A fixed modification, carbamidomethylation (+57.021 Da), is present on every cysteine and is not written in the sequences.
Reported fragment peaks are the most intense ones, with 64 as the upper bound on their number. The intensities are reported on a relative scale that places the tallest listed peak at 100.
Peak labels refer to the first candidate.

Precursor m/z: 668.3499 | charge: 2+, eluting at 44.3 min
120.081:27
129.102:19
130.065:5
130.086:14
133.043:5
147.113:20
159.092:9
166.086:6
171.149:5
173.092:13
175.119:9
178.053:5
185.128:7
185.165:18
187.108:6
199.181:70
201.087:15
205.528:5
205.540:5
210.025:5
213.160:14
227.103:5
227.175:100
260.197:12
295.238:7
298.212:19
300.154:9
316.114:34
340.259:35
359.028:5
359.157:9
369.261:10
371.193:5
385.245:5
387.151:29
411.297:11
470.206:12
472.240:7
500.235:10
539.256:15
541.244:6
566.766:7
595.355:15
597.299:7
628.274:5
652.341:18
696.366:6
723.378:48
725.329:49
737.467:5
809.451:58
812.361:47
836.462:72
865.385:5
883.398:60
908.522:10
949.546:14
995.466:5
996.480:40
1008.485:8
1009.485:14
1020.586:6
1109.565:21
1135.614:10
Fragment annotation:
175.119 y1 +R
539.256 y4 +SNY
652.341 y5 +L
723.378 y6 +A
836.462 y7 +I
949.546 y8 +I
1020.586 y9 +A
1135.614 y10 +D
201.087 b2 +AE
316.114 b3 +D
387.151 b4 +A
500.235 b5 +I
173.092 a2
359.157 a4
472.240 a5
298.212 int(AII)
300.154 int(DAI)
385.245 int(IALS)
411.297 int(IIAL)
Candidates, best first:
1. AEDAIIALSNYR	very strong
Elemental formula: C58H94N16O20
Intensity explained: 30%
Cleavages seen: 8 of 11
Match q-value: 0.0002
From protein: Phosphatidylinositol-3,5-bisphosphate 3-phosphatase MTMR3 (MTMR3, Q13615)
Protein positions: 48-59
Neutral mass: 1334.685 Da
Stretches of unproven order: A1-E2, S9-Y11
Further peaks fit a co-eluting peptide: LVRPEVDVM[Oxidation]CTAFHDNEETFLK (4+), giving y1 147.113, b2 213.160, y2 260.197, b3 369.261, b5 595.355, b7 809.451, b8 908.522, y8 995.466

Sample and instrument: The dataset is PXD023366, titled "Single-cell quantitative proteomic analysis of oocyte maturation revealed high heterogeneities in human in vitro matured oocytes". Taxonomy: Homo sapiens. Sample details: material: oocyte (single cell); time: germinal vesicle stage; treatment: none (immature). Digestion was done with trypsin. Spectra were acquired by HCD fragmentation; the instrument was Q Exactive HF.